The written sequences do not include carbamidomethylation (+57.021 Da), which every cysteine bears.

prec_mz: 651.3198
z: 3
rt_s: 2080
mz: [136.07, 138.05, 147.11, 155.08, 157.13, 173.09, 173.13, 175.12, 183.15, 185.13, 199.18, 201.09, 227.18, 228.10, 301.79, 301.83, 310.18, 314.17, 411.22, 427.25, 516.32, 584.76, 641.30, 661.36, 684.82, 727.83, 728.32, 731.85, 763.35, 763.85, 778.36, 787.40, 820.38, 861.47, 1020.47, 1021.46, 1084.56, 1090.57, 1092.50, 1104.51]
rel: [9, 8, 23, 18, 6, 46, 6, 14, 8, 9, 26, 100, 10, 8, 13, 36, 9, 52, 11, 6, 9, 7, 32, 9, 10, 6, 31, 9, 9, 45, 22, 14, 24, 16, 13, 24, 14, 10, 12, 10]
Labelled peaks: 147.11 is y1+, 310.18 is y2+, 411.22 is y3+, 778.36 is y6+, 1020.47 is y8+, 727.83 is y12++, 763.35 is y13++, 201.09 is b2+, 314.17 is b3+, 427.25 is b4+, 173.09 is a2+, 157.13 is internal-LA-CO, 185.13 is internal-LA, 199.18 is internal-LL-CO, 227.18 is internal-LL, 136.07 is immonium Y
Best candidate: AELLASSLM(ox)NQHTETYK, very high, 99%
Molecular formula: C83H134N22O30S
Theoretical neutral mass: 1950.9357 Da
Mass error: +1.0 ppm
Cleavages seen: 9 of 16
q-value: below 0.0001
Organism: Sordaria macrospora
Observed mass: 1950.938 Da

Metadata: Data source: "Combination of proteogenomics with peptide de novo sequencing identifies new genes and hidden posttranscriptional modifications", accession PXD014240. The origin of the sample is Sordaria macrospora. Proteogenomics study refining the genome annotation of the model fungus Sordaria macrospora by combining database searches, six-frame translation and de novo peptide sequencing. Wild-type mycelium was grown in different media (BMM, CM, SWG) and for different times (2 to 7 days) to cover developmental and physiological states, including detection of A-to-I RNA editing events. The sample: strain: R19027 (wild type); genotype: wild type; genome: PRJNA391581; material: mycelium; time: 7 days; medium: BMM liquid medium; method: trypsin digestion, pH 8. Peptides were produced with trypsin as the protease.